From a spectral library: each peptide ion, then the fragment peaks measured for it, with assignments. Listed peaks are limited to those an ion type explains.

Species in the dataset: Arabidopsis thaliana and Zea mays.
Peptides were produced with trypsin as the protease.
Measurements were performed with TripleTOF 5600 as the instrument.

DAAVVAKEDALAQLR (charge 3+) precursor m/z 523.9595
add_peak(159.084, 29) a2
add_peak(187.075, 36) b2
add_peak(258.113, 71) b3
add_peak(357.176, 32) b4
add_peak(416.275, 22) y3
add_peak(470.273, 29) y4-NH3
add_peak(487.303, 78) y4
add_peak(557.834, 21) y10^2+
add_peak(607.359, 31) y11^2+
add_peak(671.439, 50) y6
add_peak(692.408, 100) y13^2+
add_peak(784.432, 45) b8
add_peak(786.448, 50) y7
add_peak(899.439, 29) b9
add_peak(915.523, 66) y8
add_peak(1043.609, 14) y9
Match confidence: 0.99

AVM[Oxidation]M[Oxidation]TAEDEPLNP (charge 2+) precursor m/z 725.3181
add_peak(116.076, 82) y1
add_peak(213.089, 31) y2-NH3
add_peak(230.110, 19) y2
add_peak(318.156, 34) b3
add_peak(326.169, 22) y3-NH3
add_peak(378.113, 15) internal-M[Oxidation]M[Oxidation]T-H2O
add_peak(396.126, 12) internal-M[Oxidation]M[Oxidation]T
add_peak(401.186, 10) b4-CH4SO
add_peak(440.259, 16) y4
add_peak(465.191, 26) b4
add_peak(548.211, 27) b5-H2O
add_peak(566.242, 49) b5
add_peak(619.275, 35) b6-H2O
add_peak(637.281, 41) b6
add_peak(684.314, 12) y6
add_peak(748.308, 12) b7-H2O
add_peak(766.319, 53) b7
add_peak(863.343, 28) b8-H2O
add_peak(881.334, 32) b8
add_peak(992.368, 31) b9-H2O
add_peak(1010.379, 100) b9
add_peak(1334.549, 13) b12
Match confidence: 0.99